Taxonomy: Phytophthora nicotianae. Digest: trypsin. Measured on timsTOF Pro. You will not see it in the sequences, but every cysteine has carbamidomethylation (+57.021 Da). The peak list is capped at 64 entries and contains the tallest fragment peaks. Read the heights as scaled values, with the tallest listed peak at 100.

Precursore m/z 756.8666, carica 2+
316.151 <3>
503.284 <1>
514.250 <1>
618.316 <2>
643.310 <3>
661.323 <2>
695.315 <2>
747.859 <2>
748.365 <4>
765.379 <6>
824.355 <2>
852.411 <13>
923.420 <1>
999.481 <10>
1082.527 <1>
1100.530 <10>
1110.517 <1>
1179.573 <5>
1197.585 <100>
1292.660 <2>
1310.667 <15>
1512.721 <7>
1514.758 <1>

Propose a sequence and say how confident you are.
SDLPTFSFDEVQK
Assignment confidence: 99%
Lower-ranked matches: none

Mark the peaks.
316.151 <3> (b3)
503.284 <1> (y4)
514.250 <1> (b5)
618.316 <2> (y5)
643.310 <3> (b6-H2O)
661.323 <2> (b6)
695.315 <2> (?)
747.859 <2> (parent-H2O++)
748.365 <4> (?)
765.379 <6> (y6)
824.355 <2> (?)
852.411 <13> (y7)
923.420 <1> (?)
999.481 <10> (y8)
1082.527 <1> (y9-H2O)
1100.530 <10> (y9)
1110.517 <1> (?)
1179.573 <5> (y10-H2O)
1197.585 <100> (y10)
1292.660 <2> (y11-H2O)
1310.667 <15> (y11)
1512.721 <7> (parent)
1514.758 <1> (?)

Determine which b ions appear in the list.
b3, b5 and b6.

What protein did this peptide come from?
Sulfite oxidase (L914_19414, W2FU31), residues 76 to 88.

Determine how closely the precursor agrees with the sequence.
Calc. m/z 756.8645, error +2.8 ppm.

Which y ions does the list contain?
y4, y5, y6, y7, y8, y9, y10 and y11.